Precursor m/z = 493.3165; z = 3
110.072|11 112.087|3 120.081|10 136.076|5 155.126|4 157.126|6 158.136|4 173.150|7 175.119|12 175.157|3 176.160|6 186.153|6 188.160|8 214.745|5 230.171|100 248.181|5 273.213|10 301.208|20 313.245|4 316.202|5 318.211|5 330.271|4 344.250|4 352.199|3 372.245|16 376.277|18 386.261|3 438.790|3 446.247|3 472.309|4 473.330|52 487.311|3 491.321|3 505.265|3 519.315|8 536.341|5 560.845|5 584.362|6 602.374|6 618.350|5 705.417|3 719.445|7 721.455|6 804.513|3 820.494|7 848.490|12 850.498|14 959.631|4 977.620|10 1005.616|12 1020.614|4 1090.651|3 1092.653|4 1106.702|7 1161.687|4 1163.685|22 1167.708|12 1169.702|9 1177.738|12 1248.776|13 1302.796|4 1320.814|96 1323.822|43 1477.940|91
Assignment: [TMT6plex]-AAFK[TMT6plex]EPK[TMT6plex] - near certain, 99%
Molecular formula: C61[13C]12H119N12[15N]3O16; Monoisotopic mass: 1476.9273 Da; Matched intensity: 50%; Cleavages seen: 6 of 6; From protein: Protein ENL (MLLT1, Q03111); Species: Homo sapiens; Precursor neutral mass: 1476.928 Da; Order not shown by the fragments: none
Peak identities:
mz,ion
230.171,tag ion
1477.940,precursor
473.330,y2
301.208,b1
376.277,y1
372.245,b2
1005.616,b5
1177.738,y6
120.081,F immonium
273.213,a1
977.620,a5
519.315,b3
1106.702,y5
584.362,y3-H2O
602.374,y3
959.631,y4
344.250,a2
487.311,precursor-H2O(3+)
705.417,int AFK[TMT6plex]E
438.790,b4(2+)
491.321,a3

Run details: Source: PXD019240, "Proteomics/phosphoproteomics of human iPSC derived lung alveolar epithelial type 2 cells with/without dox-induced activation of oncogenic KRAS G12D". The origin of the sample is Homo sapiens. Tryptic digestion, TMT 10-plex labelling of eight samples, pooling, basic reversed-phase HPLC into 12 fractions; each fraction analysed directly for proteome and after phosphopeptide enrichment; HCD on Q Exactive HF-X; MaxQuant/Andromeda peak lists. Recorded for this sample: strain: iPSC line with NKX2-1 GFP and SFTPC tdTomato reporters; material: iPSC-derived alveolar epithelial type 2 cells; genotype: doxycycline-inducible KRAS G12D in AAVS1; extract: whole proteome; tmt mix: doxycycline vs vehicle. Protein digestion was performed with trypsin. Run on Q Exactive HF-X. Multiply charged fragments may be listed at their singly charged m/z, since the data were charge-deconvoluted.